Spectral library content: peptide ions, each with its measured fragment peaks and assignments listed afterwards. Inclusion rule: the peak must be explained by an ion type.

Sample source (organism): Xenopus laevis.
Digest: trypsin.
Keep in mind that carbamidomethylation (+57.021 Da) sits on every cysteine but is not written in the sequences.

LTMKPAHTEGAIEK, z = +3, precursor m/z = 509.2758
84.08 [18] immonium K-NH3
86.10 [43] immonium L/I
110.07 [22] immonium H
129.10 [55] y1-H2O
187.15 [53] a2
215.14 [42] b2
258.15 [37] y2-H2O
260.15 [23] internal MK
276.16 [30] y2
390.21 [32] b7++
503.26 [48] precursor-H2O+++
517.31 [45] y5
526.77 [38] y10++
560.27 [25] b11-H2O++
581.81 [30] y11-H2O++
646.35 [36] y6
656.34 [18] y12++
747.39 [51] y7
1034.54 [50] y10-H2O
1052.53 [25] y10
1109.59 [19] a11
1137.58 [47] b11
1180.66 [38] y11
1311.71 [100] y12
1312.69 [50] y12 isotope
1412.72 [43] y13
Reliability: very high, 99%

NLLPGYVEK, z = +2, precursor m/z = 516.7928
86.10 [24] immonium L/I
129.10 [3] y1-H2O
136.08 [8] immonium Y
147.11 [3] y1
155.08 [10] internal PG
193.10 [4] internal GY-CO
200.14 [100] a2
211.11 [4] b2-NH3
221.09 [4] internal GY
228.13 [33] b2
229.12 [3] internal VE
258.15 [9] y2-H2O
276.16 [8] y2
318.15 [55] internal PGY
320.16 [3] internal GYV
323.21 [6] b3-H2O
324.20 [6] b3-NH3
341.22 [22] b3
375.23 [11] y3
403.24 [4] y7++
417.22 [19] internal PGYV
431.23 [3] internal LPGY
538.30 [5] y4
546.26 [13] internal PGYVE
595.32 [10] y5
674.35 [4] y6-H2O
692.36 [100] y6
805.45 [29] y7
Reliability: very high, 99%

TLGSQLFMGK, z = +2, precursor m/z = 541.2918
84.08 [7] immonium K-NH3
86.10 [12] immonium L/I
101.07 [19] immonium Q
120.08 [6] immonium F
129.10 [14] y1-H2O
187.14 [100] a2
215.14 [11] b2
273.12 [16] internal GSQ
335.18 [13] y3
482.25 [12] y4
595.33 [13] y5
867.45 [34] y8
Reliability: very high, 99%

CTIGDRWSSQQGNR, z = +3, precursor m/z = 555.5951
133.04 [7] a1
175.12 [6] y1
234.09 [30] a2
244.08 [11] b2-H2O
262.09 [19] b2
329.16 [7] y3-NH3
346.19 [12] y3
357.17 [6] b3-H2O
457.21 [6] y4-NH3
474.24 [11] y4
549.60 [9] precursor-H2O+++
602.30 [8] y5
689.33 [10] y6
702.33 [34] y12++
752.86 [6] y13++
1118.54 [10] y9
1233.56 [10] y10
1273.57 [9] y11-NH3
1290.57 [34] y11
1386.68 [8] y12-NH3
1403.71 [100] y12
1486.73 [10] y13-H2O
1504.69 [9] y13
Reliability: very high, 99%

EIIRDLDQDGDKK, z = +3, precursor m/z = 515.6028
84.08 [20] immonium K-NH3
86.10 [26] immonium L/I
129.11 [20] y1-H2O
215.14 [47] a2
275.21 [59] y2
337.17 [18] y6-NH3++
345.68 [29] y6++
447.26 [30] y4
494.31 [25] b4-H2O
500.25 [22] internal RDLD
509.61 [100] precursor-H2O+++
562.30 [50] y5
609.34 [68] b5-H2O
643.34 [22] y11-NH3++
673.31 [40] y6-NH3
805.38 [21] y7
837.44 [33] b7-H2O
1302.67 [50] y11
Reliability: very high, 99%

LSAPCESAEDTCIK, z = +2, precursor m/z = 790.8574
86.10 [41] immonium L/I
183.11 [100] b2-H2O
254.15 [22] b3-H2O
260.20 [30] y2
377.12 [47] internal CES
420.23 [28] y3
474.16 [28] internal PCES
521.28 [78] y4
636.31 [48] y5
655.28 [42] y11++
674.25 [28] internal PCESAE
765.35 [42] y6
923.42 [23] y8
1052.46 [67] y9
1212.49 [52] y10
1309.53 [32] y11
1310.55 [25] y11 isotope
1380.57 [23] y12
Reliability: very high, 99%